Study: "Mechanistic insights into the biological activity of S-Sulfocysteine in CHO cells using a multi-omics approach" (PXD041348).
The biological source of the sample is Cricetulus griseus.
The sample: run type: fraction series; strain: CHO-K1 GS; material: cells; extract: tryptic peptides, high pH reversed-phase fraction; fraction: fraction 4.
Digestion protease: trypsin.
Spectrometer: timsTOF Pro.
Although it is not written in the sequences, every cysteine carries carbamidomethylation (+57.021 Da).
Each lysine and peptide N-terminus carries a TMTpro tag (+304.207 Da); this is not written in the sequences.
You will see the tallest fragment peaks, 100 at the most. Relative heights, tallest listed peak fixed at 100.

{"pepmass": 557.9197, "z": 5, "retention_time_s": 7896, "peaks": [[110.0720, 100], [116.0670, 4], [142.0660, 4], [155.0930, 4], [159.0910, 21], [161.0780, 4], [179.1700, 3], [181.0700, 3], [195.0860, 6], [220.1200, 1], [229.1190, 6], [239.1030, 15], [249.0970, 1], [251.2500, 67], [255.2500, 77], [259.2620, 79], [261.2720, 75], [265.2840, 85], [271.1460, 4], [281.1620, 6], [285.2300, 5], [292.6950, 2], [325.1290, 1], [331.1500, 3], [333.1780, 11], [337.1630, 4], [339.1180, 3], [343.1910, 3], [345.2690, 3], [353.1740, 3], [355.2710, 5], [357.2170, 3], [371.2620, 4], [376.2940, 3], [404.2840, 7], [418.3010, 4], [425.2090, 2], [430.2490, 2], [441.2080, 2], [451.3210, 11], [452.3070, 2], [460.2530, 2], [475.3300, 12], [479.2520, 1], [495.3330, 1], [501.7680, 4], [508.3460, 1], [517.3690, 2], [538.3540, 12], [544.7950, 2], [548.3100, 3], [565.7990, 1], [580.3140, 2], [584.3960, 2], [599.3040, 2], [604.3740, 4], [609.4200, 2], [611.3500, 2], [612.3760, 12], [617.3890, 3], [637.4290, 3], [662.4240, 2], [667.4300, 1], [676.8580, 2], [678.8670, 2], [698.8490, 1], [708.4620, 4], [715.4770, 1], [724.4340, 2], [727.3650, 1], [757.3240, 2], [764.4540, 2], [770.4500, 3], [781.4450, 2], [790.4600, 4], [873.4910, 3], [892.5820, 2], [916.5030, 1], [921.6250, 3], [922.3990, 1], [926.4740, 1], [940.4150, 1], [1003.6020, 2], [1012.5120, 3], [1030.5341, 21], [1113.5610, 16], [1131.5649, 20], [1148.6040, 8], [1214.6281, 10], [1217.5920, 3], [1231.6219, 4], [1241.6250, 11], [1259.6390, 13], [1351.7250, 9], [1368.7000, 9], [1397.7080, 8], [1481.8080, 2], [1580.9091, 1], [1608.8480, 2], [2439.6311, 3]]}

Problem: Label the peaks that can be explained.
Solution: y1 +K = 451.3210 | y2 +S = 538.3540 | y3 +V = 637.4290 | y4 +A = 708.4620 | b1 +I = 418.3010 | b3 +GH = 612.3760 | b4++ +T = 357.2170 | b5 +G = 770.4500 | b7 +ME = 1030.5341 | b8 +T = 1131.5649 | b9 +Q = 1259.6390 | b10++ +H = 698.8490 | b12 +IV = 1608.8480 | b14++ +EN = 926.4740 | b7-H2O = 1012.5120 | b8-H2O = 1113.5610 | b9-H2O = 1241.6250 | imm(H) = 110.0720

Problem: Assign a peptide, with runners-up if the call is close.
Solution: IGHTGMETQHIVENILAVSK, probability 99%

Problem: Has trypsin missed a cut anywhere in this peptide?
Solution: None present.

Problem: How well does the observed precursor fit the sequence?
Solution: The expected m/z is 557.9163, making the error +6.0 ppm.

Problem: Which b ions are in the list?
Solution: b1, b3, b4, b5, b7, b8, b9, b10, b12 and b14.

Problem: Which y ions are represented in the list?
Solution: y1, y2, y3 and y4.